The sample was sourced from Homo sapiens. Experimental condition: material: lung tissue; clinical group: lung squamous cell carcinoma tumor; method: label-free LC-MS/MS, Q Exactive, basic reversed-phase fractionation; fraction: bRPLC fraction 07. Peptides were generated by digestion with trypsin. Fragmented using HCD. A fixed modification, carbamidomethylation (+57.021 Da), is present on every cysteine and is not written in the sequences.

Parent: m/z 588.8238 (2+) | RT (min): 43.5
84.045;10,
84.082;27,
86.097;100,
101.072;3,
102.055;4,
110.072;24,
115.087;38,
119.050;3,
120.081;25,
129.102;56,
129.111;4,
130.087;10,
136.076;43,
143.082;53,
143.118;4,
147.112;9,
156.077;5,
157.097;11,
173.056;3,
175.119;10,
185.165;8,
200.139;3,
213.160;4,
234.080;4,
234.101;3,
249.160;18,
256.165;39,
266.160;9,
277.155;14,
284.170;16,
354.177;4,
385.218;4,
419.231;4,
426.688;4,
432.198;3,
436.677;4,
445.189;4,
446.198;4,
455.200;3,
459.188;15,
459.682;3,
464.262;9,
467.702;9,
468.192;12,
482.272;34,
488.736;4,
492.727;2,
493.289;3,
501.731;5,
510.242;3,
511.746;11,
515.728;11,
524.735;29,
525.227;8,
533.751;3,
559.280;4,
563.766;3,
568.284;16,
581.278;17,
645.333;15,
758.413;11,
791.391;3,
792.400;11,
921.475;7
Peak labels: 147.11 y1 +K; 284.17 y2 +H; 385.22 y3 +T; 482.27 y4 +P; 645.33 y5 +Y; 758.41 y6 +L; 921.48 y7 +Y; 143.08 b1 +(+43.01)-V; 256.17 b2 +L; 419.23 b3 +Y; 129.10 y1-H2O; 130.09 y1-NH3; 266.16 y2-H2O; 464.26 y4-H2O; 115.09 a1; 249.16 internal LY-CO; 277.16 internal LY; 84.08 immonium K-NH3; 86.10 immonium L/I; 110.07 immonium H; 136.08 immonium Y
Peptide: (+43.01)-VLYLYPTHK
Estimated probability: 0.99
Runners-up: nothing close
Modified residues: carbamylation on the N-terminus; Molecular formula: C57H85N13O14; Theoretical neutral mass: 1175.6339 Da; Error: -0.7 ppm; Observed mass: 1175.633 Da